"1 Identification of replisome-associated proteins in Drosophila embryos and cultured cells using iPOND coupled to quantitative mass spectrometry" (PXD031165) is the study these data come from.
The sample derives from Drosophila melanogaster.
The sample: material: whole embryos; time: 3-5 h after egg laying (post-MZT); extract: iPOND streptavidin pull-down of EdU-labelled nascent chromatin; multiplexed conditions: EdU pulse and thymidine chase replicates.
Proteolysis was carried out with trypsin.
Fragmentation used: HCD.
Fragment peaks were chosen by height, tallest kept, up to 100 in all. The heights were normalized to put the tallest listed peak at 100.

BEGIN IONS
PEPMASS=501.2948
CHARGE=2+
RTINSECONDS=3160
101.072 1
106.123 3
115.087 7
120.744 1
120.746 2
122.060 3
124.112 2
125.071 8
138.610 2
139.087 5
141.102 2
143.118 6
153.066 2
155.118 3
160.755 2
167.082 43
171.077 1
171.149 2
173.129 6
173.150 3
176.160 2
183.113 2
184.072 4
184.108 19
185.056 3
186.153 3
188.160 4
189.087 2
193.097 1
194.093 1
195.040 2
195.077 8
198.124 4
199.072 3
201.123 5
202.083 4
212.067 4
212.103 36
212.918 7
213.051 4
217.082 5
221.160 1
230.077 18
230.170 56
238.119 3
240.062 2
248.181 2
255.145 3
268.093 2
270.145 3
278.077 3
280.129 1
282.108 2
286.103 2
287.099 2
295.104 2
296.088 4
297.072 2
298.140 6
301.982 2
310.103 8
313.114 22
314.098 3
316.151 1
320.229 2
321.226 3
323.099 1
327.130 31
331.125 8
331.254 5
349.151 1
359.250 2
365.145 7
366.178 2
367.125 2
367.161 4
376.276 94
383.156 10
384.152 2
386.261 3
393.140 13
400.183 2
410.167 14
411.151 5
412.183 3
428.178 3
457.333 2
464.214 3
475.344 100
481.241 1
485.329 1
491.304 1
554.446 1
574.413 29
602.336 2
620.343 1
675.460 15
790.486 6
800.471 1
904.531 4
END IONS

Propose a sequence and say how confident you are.
PNDTVVK(+229.16)
Est. probability: 0.99

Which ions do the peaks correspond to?
173.13 (int TV-CO) | 183.11 (int TV-H2O) | 184.11 (a2) | 189.09 (int DT-CO) | 194.09 (b2-H2O) | 195.08 (b2-NH3) | 199.07 (int DT-H2O) | 201.12 (int TV) | 202.08 (int ND-CO) | 212.10 (b2) | 217.08 (int DT) | 230.08 (int ND) | 230.17 (intact tag) | 298.14 (int DTV-H2O) | 310.10 (b3-NH3) | 313.11 (int NDT-H2O) | 316.15 (int DTV) | 327.13 (b3) | 331.13 (int NDT) | 359.25 (y1-NH3) | 376.28 (y1) | 400.18 (a4) | 410.17 (b4-H2O) | 411.15 (b4-NH3) | 428.18 (b4) | 457.33 (y2-H2O) | 475.34 (y2) | 574.41 (y3) | 675.46 (y4) | 790.49 (y5) | 904.53 (y6)

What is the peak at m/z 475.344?
The m/z 475.344 peak is y2, meaning the last 2 residues (VK), charge 1+.

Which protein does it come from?
LD45860p (REG, Q9V3P3), residues 2 to 8.

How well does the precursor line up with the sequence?
Error in ppm: -0.6 (calculated m/z 501.2951).

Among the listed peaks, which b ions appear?
b2, b3 and b4.